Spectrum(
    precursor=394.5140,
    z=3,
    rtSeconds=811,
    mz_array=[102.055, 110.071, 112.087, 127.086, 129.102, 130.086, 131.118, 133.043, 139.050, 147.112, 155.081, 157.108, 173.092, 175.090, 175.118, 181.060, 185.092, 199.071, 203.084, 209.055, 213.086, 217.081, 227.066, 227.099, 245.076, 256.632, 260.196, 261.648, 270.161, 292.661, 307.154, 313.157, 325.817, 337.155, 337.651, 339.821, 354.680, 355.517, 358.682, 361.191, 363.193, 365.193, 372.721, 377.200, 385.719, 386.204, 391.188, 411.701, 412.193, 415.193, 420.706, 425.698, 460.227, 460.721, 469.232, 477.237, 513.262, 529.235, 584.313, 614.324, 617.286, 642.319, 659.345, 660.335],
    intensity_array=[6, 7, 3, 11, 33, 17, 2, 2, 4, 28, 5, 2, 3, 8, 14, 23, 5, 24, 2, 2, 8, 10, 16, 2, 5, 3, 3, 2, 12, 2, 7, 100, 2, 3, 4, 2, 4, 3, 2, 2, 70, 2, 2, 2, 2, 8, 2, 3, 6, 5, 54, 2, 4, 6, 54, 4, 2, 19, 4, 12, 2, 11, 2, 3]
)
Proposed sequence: EDPDGEHARR - confident, 99%
Monoisotopic mass: 1180.5221 Da
Species: Homo sapiens
Measured neutral mass: 1180.520 Da
Residues whose order the peaks leave open: E1-D2, G5-E6, H7-R9
Peak assignments: y1 at 175.12, y4(2+) at 270.16, y6(2+) at 363.19, y7(2+) at 420.71, y8(2+) at 469.23, y8(3+) at 313.16, b2 at 245.08, y1-H2O at 157.11, y4-NH3(2+) at 261.65, y6-NH3(2+) at 354.68, y7-H2O(2+) at 411.70, y7-NH3(2+) at 412.19, y8-H2O(2+) at 460.23, y8-NH3(2+) at 460.72, b2-H2O at 227.07, a1 at 102.06, a2 at 217.08, internal DP-CO at 185.09, internal DP at 213.09, immonium H at 110.07, immonium R-NH3 at 112.09

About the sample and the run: Source species: Homo sapiens. Recorded for this sample: material: cell line; strain: 59M. Enzyme: trypsin. Fragmentation type: HCD.